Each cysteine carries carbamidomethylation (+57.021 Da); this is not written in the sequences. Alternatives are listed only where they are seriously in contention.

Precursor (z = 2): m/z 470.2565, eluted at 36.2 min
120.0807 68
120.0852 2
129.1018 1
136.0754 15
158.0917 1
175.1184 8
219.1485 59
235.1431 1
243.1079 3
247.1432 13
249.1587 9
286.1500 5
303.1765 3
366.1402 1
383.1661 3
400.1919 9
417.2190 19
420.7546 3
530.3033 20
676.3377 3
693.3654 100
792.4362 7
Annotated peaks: 175.1184 -> y1 +R, 303.1765 -> y2 +Q, 417.2190 -> y3 +N, 530.3033 -> y4 +I, 693.3654 -> y5 +Y, 792.4362 -> y6 +V, 247.1432 -> b2 +FV, 158.0917 -> y1-17, 286.1500 -> y2-17, 400.1919 -> y3-17, 676.3377 -> y5-17, 219.1485 -> a2, 243.1079 -> int NQ, 120.0807 -> immonium F, 136.0754 -> immonium Y
Peptide: FVYINQR
Estimated confidence: confident
Modified residues: none
Formula: C44H66N12O11
Monoisotopic mass: 938.4974 Da
Precursor error: +1.1 ppm
Intensity explained: 95%
Bond coverage: 6 of 6
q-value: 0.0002
Species: Saccharomyces cerevisiae
Measured neutral mass: 938.498 Da

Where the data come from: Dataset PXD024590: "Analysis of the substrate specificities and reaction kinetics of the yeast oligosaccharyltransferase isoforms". Sampled organism(s): Saccharomyces cerevisiae. Proteolytic enzyme: trypsin. Spectra were recorded on Q Exactive using HCD fragmentation.